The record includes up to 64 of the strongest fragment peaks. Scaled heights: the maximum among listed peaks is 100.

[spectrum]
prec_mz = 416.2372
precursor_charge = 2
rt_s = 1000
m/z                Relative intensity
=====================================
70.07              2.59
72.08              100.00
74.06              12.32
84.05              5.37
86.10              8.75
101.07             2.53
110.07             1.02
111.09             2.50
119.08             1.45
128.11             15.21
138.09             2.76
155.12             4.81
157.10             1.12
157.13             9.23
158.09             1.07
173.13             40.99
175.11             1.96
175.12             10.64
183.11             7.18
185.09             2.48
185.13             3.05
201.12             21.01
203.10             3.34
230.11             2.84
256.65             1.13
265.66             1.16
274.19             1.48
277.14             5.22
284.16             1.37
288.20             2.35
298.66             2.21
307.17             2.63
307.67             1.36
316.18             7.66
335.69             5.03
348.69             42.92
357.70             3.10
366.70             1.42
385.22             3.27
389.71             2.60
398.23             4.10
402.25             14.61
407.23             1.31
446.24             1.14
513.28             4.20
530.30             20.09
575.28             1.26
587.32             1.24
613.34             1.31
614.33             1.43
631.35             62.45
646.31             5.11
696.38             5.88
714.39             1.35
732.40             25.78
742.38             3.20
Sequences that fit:
1. VTTQNLR	firm, 99%
Mods: none | Calculated monoisotopic mass: 830.4610 Da | Precursor error: -1.4 ppm | Matched intensity: 75% | Bond coverage: 6 of 6 | Observed mass: 830.460 Da | Stretches of unproven order: none
Marked peaks:
- 72.08: V immonium
- 74.06: T immonium
- 84.05: Q-NH3 immonium
- 86.10: L/I immonium
- 101.07: Q immonium
- 158.09: y1-NH3
- 173.13: a2
- 175.11: int(TT-CO)
- 175.12: y1
- 183.11: b2-H2O
- 185.09: int(TT-H2O)
- 201.12: b2
- 203.10: int(TT)
- 230.11: int(TQ)
- 265.66: y4^2
- 284.16: b3-H2O
- 288.20: y2
- 307.17: y5-H2O^2
- 307.67: y5-NH3^2
- 316.18: y5^2
- 357.70: y6-H2O^2
- 366.70: y6^2
- 385.22: y3-NH3
- 402.25: y3
- 407.23: p-H2O^2
- 513.28: y4-NH3
- 530.30: y4
- 613.34: y5-H2O
- 614.33: y5-NH3
- 631.35: y5
- 714.39: y6-H2O
- 732.40: y6

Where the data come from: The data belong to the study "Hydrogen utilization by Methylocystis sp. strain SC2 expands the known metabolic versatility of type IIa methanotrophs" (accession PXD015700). Source species: Methylocystis hydrogenophila. Conditions of this sample: strain: SC2; material: cells. Proteolysis was carried out with trypsin. Data were collected on Q Exactive.